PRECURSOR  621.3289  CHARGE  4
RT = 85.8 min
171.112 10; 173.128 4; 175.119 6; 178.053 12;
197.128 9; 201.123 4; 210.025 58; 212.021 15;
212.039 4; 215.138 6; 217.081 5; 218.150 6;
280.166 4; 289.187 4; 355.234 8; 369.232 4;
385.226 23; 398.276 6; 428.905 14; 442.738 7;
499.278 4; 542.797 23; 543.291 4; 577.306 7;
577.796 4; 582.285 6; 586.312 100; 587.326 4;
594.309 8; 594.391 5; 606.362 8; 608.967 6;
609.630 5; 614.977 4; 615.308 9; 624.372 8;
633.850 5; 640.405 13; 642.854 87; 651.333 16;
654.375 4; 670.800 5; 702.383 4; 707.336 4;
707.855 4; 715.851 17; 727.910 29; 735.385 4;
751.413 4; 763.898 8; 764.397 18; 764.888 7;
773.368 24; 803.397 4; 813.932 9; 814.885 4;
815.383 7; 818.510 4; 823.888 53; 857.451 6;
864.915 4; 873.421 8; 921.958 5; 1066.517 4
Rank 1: ELKVGIPVTDENGNRLGESANAAK
Reliability: high, 90%
Mods: none
Explained intensity: 26%
Cleavages seen: 9 of 23
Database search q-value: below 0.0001
Precursor neutral mass: 2481.286 Da
Order not shown by the fragments: E1-I6, G13-N21, A23-K24
What each peak is:
  823.888 y16^2
  773.368 y15^2
  715.851 y14^2
  651.333 y13^2
  640.405 b6
  594.309 y12^2
  873.421 y17^2
  815.383 y16-NH3^2
  398.276 internal LKVG
  218.150 y2
  215.138 a2
  921.958 y18^2
  289.187 y3
  864.915 y17-NH3^2
  369.232 b7^2
  201.123 y2-NH3
  814.885 y16-H2O^2
  614.977 y18^3
  543.291 y6-H2O
  707.336 y14-NH3^2
  818.510 b8-H2O

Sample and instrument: Organisms in this study: Homo sapiens and Mus musculus. The proteins were cleaved with trypsin. Acquisition instrument: Q Exactive.